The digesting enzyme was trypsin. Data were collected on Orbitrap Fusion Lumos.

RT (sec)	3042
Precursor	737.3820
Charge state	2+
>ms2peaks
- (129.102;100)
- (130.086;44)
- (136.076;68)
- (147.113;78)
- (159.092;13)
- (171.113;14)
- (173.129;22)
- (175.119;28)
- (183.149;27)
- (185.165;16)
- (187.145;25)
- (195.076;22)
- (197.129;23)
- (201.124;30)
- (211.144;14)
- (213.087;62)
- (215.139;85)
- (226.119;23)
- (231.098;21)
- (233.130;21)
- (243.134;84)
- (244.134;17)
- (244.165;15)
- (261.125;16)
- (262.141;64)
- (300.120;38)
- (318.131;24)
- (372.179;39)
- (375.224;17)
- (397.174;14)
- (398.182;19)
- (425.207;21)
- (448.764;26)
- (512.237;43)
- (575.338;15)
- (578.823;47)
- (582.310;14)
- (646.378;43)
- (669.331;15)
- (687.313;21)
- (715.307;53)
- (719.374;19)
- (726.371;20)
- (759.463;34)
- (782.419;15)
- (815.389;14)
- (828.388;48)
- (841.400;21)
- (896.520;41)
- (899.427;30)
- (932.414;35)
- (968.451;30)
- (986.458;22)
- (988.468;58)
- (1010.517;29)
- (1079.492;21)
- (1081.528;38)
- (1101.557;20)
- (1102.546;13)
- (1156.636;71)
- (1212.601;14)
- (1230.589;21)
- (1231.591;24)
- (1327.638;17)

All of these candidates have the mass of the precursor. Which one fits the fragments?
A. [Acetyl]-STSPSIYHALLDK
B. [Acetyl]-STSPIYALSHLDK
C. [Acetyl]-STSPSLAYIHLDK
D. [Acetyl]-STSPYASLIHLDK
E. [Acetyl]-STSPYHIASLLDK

(E)
Per candidate, the matched b and y ions number 9 for A, 8 for B, 8 for C, 10 for D and 16 for E.

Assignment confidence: 99%
Peak identities: 129.102 [y1-H2O] | 130.086 [y1-NH3] | 136.076 [imm(Y)] | 147.113 [y1] | 173.129 [int. SL-CO] | 201.124 [int. SL] | 213.087 [b2-H2O] | 231.098 [b2] | 233.130 [int. PY-CO] | 261.125 [int. PY] | 262.141 [y2] | 300.120 [b3-H2O] | 318.131 [b3] | 375.224 [y3] | 397.174 [b4-H2O] | 398.182 [int. PYH] | 448.764 [y8++] | 575.338 [y5] | 578.823 [y10++] | 646.378 [y6] | 687.313 [a6] | 715.307 [b6] | 759.463 [y7] | 828.388 [b7] | 896.520 [y8] | 899.427 [b8] | 968.451 [b9-H2O] | 986.458 [b9] | 1081.528 [b10-H2O] | 1156.636 [y10]